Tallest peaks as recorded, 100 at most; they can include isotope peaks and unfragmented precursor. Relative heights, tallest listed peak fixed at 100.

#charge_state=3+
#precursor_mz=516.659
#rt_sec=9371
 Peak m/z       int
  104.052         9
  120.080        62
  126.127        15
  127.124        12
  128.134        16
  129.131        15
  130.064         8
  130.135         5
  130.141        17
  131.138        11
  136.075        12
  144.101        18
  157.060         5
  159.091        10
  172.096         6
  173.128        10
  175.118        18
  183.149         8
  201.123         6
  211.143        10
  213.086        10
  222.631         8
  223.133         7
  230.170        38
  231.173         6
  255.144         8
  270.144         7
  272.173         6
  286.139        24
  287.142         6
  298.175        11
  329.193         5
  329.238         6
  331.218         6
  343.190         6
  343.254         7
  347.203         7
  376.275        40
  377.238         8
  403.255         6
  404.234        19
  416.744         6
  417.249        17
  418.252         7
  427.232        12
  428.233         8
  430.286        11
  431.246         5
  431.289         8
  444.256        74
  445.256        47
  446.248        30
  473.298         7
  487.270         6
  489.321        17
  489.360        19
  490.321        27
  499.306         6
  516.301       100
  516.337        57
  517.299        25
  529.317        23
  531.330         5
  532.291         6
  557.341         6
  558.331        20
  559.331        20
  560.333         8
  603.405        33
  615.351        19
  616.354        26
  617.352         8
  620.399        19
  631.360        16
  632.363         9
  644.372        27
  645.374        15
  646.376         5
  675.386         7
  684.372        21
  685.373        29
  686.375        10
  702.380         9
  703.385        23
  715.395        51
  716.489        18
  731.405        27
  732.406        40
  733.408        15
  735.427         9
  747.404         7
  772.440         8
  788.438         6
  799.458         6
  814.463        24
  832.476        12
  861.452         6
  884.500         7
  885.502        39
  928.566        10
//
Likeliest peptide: (+229.16)-FLILPDMLK(+229.16) (near certain, 99%)
Modifications: a TMT 6/10/11-plex tag on the N-terminus and a TMT 6/10/11-plex tag on K9
Molecular formula: C69[13C]8H128N12[15N]2O16S
Bonds covered: 8 of 8
Source protein: Small nuclear ribonucleoprotein Sm D3 (SNRPD3, A0ABI7Z3C8)
Residues: 70-78
Explained peaks:
* 120.080 = Imm-F
* 376.275 = y1
* 230.170 = intact tag
* 603.405 = b3
* 490.321 = b2
* 814.463 = y5-H2O
* 489.360 = y2
* 620.399 = y3
* 716.489 = b4
* 130.141 = reporter
* 128.134 = reporter
* 129.131 = reporter
* 126.127 = reporter
* 127.124 = reporter
* 832.476 = y5
* 131.138 = reporter
* 928.566 = b6
* 104.052 = Imm-M
* 735.427 = y4
* 377.238 = b1
* 231.173 = intact tag isotope
* 416.744 = y5++
* 130.135 = reporter

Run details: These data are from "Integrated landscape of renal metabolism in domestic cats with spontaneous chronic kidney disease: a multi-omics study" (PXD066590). The sample was prepared from Felis catus. Sample conditions: material: kidney cortex. Digest: trypsin. Acquisition was done on Orbitrap Fusion Lumos.